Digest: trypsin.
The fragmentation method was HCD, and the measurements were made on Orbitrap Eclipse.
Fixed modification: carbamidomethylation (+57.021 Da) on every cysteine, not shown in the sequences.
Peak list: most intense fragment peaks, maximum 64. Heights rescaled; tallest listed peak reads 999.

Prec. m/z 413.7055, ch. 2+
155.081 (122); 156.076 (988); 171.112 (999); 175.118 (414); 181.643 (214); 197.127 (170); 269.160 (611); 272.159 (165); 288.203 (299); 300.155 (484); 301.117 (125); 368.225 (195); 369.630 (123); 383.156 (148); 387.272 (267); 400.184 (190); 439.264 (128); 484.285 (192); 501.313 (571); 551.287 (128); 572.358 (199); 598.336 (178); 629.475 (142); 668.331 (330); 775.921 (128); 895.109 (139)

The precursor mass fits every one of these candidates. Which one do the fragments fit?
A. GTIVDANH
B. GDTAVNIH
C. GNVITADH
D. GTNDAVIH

D fits best.

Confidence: almost certain
Fragment matches: y1 at 156.08, y2 at 269.16, y3 at 368.23, int(NDAV) at 400.18, y4 at 439.26, y6 at 668.33